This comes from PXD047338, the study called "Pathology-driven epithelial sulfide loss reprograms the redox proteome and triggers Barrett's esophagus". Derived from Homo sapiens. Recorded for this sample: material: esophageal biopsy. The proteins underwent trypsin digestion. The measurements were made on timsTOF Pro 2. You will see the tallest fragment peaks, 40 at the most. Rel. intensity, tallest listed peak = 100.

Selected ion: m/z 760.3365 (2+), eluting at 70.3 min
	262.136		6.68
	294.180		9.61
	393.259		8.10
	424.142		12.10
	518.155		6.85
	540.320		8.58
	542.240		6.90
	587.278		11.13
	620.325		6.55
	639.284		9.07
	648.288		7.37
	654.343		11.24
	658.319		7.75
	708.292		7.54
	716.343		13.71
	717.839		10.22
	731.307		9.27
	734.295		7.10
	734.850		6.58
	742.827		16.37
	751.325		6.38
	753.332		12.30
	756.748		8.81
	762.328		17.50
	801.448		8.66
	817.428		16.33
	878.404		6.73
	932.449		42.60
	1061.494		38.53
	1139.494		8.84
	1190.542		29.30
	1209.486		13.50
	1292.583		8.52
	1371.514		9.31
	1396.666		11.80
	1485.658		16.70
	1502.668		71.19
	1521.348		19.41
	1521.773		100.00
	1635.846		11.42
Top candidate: GNGTEEDYNFVFK (secure)
Modified residues: none | Molecular formula: C68H94N16O24 | Share of listed intensity explained: 26% | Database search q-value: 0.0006 | Source protein: Ras-related protein Rab-25 (RAB25, P57735) | Protein's organism: Homo sapiens | Observed mass: 1518.658 Da
Interpreted peaks: y2+ = 294.180; y4+ = 540.320; precursor-H2O++ = 751.325; y6+ = 817.428; y7+ = 932.449; y8+ = 1061.494; y9+ = 1190.542; b11-NH3+ = 1209.486